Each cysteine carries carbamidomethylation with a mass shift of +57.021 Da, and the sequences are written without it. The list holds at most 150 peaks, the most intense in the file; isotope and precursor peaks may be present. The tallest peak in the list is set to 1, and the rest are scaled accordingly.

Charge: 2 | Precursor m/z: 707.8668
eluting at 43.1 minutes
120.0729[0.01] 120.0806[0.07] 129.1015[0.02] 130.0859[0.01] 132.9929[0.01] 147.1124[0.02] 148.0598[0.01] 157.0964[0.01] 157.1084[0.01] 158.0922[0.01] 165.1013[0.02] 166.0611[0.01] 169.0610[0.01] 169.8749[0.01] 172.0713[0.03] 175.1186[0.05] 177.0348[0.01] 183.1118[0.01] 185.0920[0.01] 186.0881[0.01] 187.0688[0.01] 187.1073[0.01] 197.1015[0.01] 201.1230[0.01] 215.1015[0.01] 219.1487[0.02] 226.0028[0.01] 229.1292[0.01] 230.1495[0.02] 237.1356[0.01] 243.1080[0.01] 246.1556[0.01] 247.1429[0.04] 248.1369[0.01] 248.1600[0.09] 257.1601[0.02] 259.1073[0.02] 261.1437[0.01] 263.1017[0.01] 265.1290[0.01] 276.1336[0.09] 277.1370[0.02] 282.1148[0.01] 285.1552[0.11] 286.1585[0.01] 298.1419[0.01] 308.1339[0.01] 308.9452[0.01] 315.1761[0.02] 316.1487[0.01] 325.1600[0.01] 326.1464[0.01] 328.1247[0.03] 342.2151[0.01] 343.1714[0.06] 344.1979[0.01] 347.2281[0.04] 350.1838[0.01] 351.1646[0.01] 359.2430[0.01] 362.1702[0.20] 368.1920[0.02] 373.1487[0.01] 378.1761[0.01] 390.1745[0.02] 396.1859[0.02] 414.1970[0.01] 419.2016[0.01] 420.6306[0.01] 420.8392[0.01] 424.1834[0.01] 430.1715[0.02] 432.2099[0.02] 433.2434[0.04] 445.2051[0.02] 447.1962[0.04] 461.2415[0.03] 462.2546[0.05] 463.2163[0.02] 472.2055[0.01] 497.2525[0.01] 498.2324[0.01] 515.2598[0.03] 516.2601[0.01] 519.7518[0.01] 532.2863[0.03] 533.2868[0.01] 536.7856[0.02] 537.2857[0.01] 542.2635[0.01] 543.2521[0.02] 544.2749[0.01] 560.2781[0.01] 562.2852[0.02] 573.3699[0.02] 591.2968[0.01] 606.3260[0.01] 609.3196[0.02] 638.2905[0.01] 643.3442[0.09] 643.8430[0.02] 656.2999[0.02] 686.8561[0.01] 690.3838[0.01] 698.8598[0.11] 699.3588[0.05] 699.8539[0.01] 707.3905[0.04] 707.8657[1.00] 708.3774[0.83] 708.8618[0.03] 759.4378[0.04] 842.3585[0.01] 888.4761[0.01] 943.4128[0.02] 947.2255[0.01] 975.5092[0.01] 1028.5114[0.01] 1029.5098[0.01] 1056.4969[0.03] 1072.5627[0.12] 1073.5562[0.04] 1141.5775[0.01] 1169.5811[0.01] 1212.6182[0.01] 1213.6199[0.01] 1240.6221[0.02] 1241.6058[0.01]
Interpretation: EGRPSEGETLIAR
Estimated confidence: confident
PTMs: none
Formula: C58H99N19O22
Calculated mass: 1413.7212 Da
Mass error: -1.5 ppm
Share of listed intensity explained: 42%
Backbone bonds with an ion: 11 of 12
Measured neutral mass: 1413.719 Da
Explained peaks:
ion	m/z
y1-H2O	157.1084
y1-NH3	158.0922
b2-H2O	169.0610
y1	175.1186
b2	187.0688
y2-NH3	229.1292
y2	246.1556
a3	315.1761
b3-H2O	325.1600
b3-NH3	326.1464
y3-NH3	342.2151
b3	343.1714
y3	359.2430
b9^2	472.2055
b10-H2O^2	519.7518
y10^2	536.7856
y10^2 M+1	537.2857
y5	573.3699
y11-NH3^2	606.3260
b6-H2O	638.2905
y12^2	643.3442
y12^2 M+1	643.8430
b6	656.2999
precursor-H2O^2	698.8598
precursor-H2O^2 M+1	699.3588
precursor-H2O^2 M+2	699.8539
precursor^2	707.8657
y7	759.4378
b8	842.3585
y8	888.4761
b9	943.4128
y9	975.5092
b10	1056.4969
y10	1072.5627
a11	1141.5775
b11	1169.5811
a12	1212.6182
a12 M+1	1213.6199
b12	1240.6221

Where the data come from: Enzyme: trypsin. Spectra were acquired by HCD fragmentation; the instrument was Q Exactive.